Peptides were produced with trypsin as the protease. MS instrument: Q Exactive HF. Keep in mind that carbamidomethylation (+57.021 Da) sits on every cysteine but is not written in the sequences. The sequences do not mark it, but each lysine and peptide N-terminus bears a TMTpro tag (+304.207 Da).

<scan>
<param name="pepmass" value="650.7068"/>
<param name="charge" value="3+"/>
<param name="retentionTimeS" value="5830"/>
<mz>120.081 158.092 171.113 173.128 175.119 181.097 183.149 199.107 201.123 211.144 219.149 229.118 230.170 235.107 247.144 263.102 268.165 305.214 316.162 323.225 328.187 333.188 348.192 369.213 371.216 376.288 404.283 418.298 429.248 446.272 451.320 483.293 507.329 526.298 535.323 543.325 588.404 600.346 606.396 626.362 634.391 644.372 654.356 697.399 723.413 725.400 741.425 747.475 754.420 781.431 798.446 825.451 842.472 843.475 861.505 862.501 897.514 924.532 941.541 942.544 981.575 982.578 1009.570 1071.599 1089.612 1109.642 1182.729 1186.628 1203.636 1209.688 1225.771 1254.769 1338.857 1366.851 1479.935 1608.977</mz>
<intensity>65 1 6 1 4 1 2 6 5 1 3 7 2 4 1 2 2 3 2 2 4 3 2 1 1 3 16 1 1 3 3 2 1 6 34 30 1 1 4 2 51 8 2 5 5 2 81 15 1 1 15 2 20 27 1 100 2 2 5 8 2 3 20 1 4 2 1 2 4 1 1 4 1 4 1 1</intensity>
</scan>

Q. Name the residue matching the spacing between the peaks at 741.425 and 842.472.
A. A residue mass of 101.048, that of threonine (T), matches the observed gap of 101.047.

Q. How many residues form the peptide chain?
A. A total of 15 residues.

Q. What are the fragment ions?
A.
862.501 → b5
741.425 → y7
120.081 → immonium F
634.391 → b3
535.323 → b2
543.325 → y5
1009.570 → b6
842.472 → y8
404.283 → b1
747.475 → b4
644.372 → y6
229.118 → internal LD
526.298 → y5-NH3
171.113 → internal LG
199.107 → internal TP
941.541 → y9
201.123 → internal VT
723.413 → y7-H2O
175.119 → y1
606.396 → a3
1203.636 → y11
235.107 → internal DF-CO
328.187 → internal VLD
333.188 → y3
376.288 → a1
219.149 → internal FV-CO
446.272 → y4
305.214 → whole tag
348.192 → internal FVT
825.451 → y8-NH3
183.149 → internal PL-CO
263.102 → internal DF
626.362 → y6-H2O
981.575 → a6
316.162 → y3-NH3
268.165 → internal PLG
429.248 → y4-NH3
181.097 → internal TP-H2O
1209.688 → b8
369.213 → internal TPLG
211.144 → internal PL
173.128 → internal VT-CO
247.144 → internal FV
158.092 → y1-NH3
507.329 → a2
371.216 → y7++

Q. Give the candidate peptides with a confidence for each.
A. VMVLDFVTPTPLGTR
Match probability: 99%

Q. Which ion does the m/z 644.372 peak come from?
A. The ion y6 gives the peak at m/z 644.372; it corresponds to the last 6 residues (TPLGTR), charge 1+.

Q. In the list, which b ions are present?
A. b1, b2, b3, b4, b5, b6 and b8.

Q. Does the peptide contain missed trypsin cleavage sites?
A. No.

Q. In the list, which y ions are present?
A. y1, y3, y4, y5, y6, y7, y8, y9 and y11.